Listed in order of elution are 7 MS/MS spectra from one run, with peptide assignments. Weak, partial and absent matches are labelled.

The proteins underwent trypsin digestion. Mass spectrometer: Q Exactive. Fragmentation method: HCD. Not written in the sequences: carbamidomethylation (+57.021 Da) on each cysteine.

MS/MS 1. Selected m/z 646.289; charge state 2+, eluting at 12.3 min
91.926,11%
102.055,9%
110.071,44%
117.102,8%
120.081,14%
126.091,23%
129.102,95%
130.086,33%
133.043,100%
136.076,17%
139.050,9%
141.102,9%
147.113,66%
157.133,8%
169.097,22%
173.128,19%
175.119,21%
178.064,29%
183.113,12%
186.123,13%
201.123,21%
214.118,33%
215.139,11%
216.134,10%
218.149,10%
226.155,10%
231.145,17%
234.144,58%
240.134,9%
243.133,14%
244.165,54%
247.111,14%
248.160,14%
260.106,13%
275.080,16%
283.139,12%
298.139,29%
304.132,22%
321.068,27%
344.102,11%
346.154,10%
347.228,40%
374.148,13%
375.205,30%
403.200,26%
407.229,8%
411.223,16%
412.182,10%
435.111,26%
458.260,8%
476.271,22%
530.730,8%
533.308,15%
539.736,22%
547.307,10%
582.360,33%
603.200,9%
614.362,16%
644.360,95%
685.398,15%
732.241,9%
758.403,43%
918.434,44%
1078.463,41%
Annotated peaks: nothing assigned
Peptide call: none found

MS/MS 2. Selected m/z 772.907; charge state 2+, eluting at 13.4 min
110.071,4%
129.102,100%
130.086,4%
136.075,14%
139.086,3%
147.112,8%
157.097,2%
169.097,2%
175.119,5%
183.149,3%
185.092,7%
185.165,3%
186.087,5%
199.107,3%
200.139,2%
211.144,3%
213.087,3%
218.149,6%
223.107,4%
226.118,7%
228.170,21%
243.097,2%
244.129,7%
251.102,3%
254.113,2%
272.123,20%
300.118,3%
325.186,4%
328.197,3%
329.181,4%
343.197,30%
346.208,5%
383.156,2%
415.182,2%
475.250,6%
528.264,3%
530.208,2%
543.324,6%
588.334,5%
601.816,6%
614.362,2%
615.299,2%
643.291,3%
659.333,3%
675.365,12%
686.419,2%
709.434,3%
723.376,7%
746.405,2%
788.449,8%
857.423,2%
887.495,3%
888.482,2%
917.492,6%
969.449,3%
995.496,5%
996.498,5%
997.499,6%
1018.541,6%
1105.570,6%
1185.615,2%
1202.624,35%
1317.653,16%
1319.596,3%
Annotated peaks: 147.112 [y1 +K], 218.149 [y2 +A], 346.208 [y3 +Q], 475.250 [y4 +E], 588.334 [y5 +L], 675.365 [y6 +S], 788.449 [y7 +L], 917.492 [y8 +E], 1018.541 [y9 +T], 1202.624 [y11 +P[Oxidation]A], 601.816 [y11^2+], 1317.653 [y12 +D], 659.333 [y12^2+], 723.376 [y13^2+ +K], 228.170 [b2 +VK], 343.197 [b3 +D], 129.102 [y1-H2O], 130.086 [y1-NH3], 200.139 [y2-H2O], 328.197 [y3-H2O], 329.181 [y3-NH3], 211.144 [b2-NH3], 325.186 [b3-H2O], 157.097 [int(P[Oxidation]A-CO)], 185.092 [int(P[Oxidation]A)], 244.129 [int(KD)], 300.118 [int(DP[Oxidation]A)], 415.182 [int(P[Oxidation]ATE)], 528.264 [int(P[Oxidation]ATEL)], 615.299 [int(P[Oxidation]ATELS)]
Peptide call: VKDP[Oxidation]ATELSLEQAK (weak)

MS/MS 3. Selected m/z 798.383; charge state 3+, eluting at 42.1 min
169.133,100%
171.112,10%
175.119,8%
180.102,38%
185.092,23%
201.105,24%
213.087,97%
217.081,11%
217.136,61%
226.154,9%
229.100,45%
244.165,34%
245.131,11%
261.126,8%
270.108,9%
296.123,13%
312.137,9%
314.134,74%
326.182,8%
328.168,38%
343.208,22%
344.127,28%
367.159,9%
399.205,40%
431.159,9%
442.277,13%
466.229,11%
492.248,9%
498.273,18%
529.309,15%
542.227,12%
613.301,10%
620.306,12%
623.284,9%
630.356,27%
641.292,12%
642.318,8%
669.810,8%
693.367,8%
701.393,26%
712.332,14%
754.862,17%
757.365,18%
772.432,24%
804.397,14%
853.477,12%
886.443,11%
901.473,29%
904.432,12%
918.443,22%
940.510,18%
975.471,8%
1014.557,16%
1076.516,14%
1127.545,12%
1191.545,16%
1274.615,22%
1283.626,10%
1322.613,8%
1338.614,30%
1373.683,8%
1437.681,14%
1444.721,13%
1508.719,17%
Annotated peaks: 244.165 [y2 +PK], 492.248 [y4 +TM[Oxidation]], 620.306 [y5 +Q], 757.365 [y6 +H], 904.432 [y7 +F], 975.471 [y8 +A], 1076.516 [y9 +T], 1191.545 [y10 +D], 1338.614 [y11 +F], 669.810 [y11^2+], 1437.681 [y12 +V], 1508.719 [y13 +A], 754.862 [y13^2+], 804.397 [y14^2+ +V], 918.443 [y16^2+ +PM], 245.131 [b2 +LM], 226.154 [y2-H2O], 693.367 [y6-CH4SO], 1127.545 [y10-CH4SO], 1274.615 [y11-CH4SO], 1373.683 [y12-CH4SO], 1444.721 [y13-CH4SO], 886.443 [y16-CH4SO^2+], 217.136 [a2], 296.123 [int(PN[Deamidated]T-H2O)], 314.134 [int(PN[Deamidated]T)], 328.168 [int(PMV)], 344.127 [int(MPN[Deamidated])], 399.205 [int(PMVA)], 498.273 [int(PMVAV)], 542.227 [int(PN[Deamidated]TPM)], 641.292 [int(PN[Deamidated]TPMV)]
Peptide call: LMPN[Deamidated]TPMVAVFDTAFHQTM[Oxidation]PK (moderate) / LMPNTPMVAVFDTAFHQTM[Oxidation]PK selected as M+1 (very weak)
Source protein: Acetate kinase (ackA, L7VPA4)

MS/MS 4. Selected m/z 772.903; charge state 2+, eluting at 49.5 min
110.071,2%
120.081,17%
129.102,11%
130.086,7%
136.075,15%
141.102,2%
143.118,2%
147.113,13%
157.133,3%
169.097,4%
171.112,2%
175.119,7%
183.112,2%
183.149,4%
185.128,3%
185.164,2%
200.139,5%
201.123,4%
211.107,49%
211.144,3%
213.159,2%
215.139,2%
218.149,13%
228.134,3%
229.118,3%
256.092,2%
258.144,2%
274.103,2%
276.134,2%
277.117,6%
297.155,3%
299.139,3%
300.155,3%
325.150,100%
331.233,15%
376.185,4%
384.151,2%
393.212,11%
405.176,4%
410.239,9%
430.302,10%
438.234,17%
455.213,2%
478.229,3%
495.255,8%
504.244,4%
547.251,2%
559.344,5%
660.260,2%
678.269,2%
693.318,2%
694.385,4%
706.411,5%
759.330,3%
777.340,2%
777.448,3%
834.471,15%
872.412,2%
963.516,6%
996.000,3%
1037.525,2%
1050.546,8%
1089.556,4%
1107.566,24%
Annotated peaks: 147.113 [y1 +K], 218.149 [y2 +A], 331.233 [y3 +L], 430.302 [y4 +V], 559.344 [y5 +E], 706.411 [y6 +F], 777.448 [y7 +A], 834.471 [y8 +G], 963.516 [y9 +E], 1050.546 [y10 +S], 1107.566 [y11 +G], 211.107 [b2 +LN[Ammonia-loss]], 325.150 [b3 +N], 438.234 [b4 +L], 495.255 [b5 +G], 129.102 [y1-H2O], 130.086 [y1-NH3], 200.139 [y2-H2O], 201.123 [y2-NH3], 1089.556 [y11-H2O], 478.229 [b5-NH3], 693.318 [b7-H2O], 183.112 [a2], 297.155 [a3], 410.239 [a4], 143.118 [int(LG-CO)], 157.133 [int(LA-CO)], 171.112 [int(LG)], 185.128 [int(LA)], 185.164 [int(VL-CO)], 213.159 [int(VL)], 228.134 [int(NL)], 229.118 [int(EV)], 256.092 [int(GSE-H2O)], 258.144 [int(LGS)], 274.103 [int(GSE)], 276.134 [int(GAF)], 277.117 [int(FE)], 376.185 [int(FEV)], 405.176 [int(EGAF)], 120.081 [imm F]
Peptide call: LN[Ammonia-loss]NLGSEGAFEVLAK (weak) / LNN[Ammonia-loss]LGSEGAFEVLAK (very weak)

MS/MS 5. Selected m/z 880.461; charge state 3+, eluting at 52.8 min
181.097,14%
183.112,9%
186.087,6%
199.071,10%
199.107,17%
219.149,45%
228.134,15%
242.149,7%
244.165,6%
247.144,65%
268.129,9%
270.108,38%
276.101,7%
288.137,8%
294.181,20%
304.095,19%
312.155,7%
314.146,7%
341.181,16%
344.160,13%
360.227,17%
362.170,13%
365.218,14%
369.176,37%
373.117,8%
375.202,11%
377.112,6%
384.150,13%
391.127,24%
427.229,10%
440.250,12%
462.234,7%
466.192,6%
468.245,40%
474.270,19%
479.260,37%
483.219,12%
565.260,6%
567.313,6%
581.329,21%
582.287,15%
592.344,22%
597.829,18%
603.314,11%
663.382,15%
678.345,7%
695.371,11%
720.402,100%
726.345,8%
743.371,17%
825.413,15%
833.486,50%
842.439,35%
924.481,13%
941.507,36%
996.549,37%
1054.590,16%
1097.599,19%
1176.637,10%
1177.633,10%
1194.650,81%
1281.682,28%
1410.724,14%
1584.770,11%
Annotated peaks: 294.181 [y2 +FK], 365.218 [y3 +A], 183.112 [y3^2+], 479.260 [y4 +N], 592.344 [y5 +I], 663.382 [y6 +A], 720.402 [y7 +G], 833.486 [y8 +L], 996.549 [y9 +Y], 462.234 [y4-NH3], 242.149 [int(LGA)], 270.108 [int(PGD)], 369.176 [int(PGDV)], 375.202 [int(FIN)], 377.112 [int(CES)], 384.150 [int(NPGD)]
Peptide call: IFINPGDVIICESPSYLGAINAFK selected as M+1 (strong)
Monoisotopic mass: 2637.3513 Da; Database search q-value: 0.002; Source protein: 2-aminoadipate transaminase (SAMN05660923_02478, A0A1H3CEZ7)

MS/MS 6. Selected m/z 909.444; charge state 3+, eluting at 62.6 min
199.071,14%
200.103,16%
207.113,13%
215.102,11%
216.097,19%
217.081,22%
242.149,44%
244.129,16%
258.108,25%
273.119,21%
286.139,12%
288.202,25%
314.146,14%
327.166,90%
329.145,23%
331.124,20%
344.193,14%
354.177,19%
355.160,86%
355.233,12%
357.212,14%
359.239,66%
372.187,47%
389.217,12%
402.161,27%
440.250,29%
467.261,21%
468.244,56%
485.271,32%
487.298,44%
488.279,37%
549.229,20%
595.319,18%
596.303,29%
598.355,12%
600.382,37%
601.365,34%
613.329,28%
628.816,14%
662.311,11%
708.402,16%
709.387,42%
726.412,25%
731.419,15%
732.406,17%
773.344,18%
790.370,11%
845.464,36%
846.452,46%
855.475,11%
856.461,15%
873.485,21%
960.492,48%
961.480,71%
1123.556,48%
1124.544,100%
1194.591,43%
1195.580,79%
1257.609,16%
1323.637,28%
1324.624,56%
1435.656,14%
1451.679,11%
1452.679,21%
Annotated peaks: 288.202 [y2 +IR], 359.239 [y3 +A], 487.298 [y4 +Q], 600.382 [y5 +I], 200.103 [b2 +QA]
Peptide call: QAGVIQLFSEN[Deamidated]AQEAYDNM[Oxidation]IQAIR (very weak) / QAGVIQLFSENAQEAYDNM[Oxidation]IQAIR selected as M+1 (very weak) / Q[Deamidated]AGVIQLFSENAQEAYDNM[Oxidation]IQAIR (very weak) / QAGVIQLFSENAQEAYDN[Deamidated]M[Oxidation]IQAIR (very weak)

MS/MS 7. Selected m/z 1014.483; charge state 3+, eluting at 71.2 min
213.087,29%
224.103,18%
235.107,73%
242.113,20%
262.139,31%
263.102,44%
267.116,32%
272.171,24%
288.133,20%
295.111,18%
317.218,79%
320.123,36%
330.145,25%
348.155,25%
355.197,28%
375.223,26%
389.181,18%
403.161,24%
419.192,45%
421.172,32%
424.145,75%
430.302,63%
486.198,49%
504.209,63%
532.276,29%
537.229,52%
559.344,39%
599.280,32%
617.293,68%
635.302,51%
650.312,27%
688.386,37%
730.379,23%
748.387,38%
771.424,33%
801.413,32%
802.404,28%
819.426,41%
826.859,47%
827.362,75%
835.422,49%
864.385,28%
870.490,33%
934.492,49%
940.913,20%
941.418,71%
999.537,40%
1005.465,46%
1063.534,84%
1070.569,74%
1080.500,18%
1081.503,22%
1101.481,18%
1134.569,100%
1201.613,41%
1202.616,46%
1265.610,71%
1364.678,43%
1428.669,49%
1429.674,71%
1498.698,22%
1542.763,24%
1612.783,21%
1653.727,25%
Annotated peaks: 317.218 [y3 +GIK], 430.302 [y4 +L], 559.344 [y5 +E], 688.386 [y6 +E], 835.422 [y7 +M[Oxidation]], 934.492 [y8 +V], 1063.534 [y9 +E], 1134.569 [y10 +A], 1265.610 [y11 +M], 1428.669 [y12 +Y], 1612.783 [y14 +AL], 263.102 [b2 +DF], 320.123 [b3 +G], 421.172 [b4 +T], 635.302 [b6 +TI], 748.387 [b7 +L], 819.426 [b8 +A], 1080.500 [b10 +CT], 1498.698 [b14], 771.424 [y7-CH4SO], 870.490 [y8-CH4SO], 999.537 [y9-CH4SO], 1070.569 [y10-CH4SO], 1201.613 [y11-CH4SO], 1364.678 [y12-CH4SO], 403.161 [b4-H2O], 504.209 [b5-H2O], 617.293 [b6-H2O], 730.379 [b7-H2O], 801.413 [b8-H2O], 235.107 [a2], 267.116 [int(YM-CO)], 295.111 [int(YM)], 330.145 [int(PSY-H2O)], 348.155 [int(PSY)], 419.192 [int(PSYA)], 532.276 [int(PSYAL)], 1081.503 [b10 isotope], 1202.616 [y11-CH4SO isotope], 1429.674 [y12 isotope]
Peptide call: DFGTTILACTPSYALYMAEVM[Oxidation]EELGIK selected as M+2 (very strong)
Monoisotopic mass: 3038.4327 Da; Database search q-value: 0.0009; Source protein: Phenylacetate-coenzyme A ligase (Cthe_0615, A3DD21)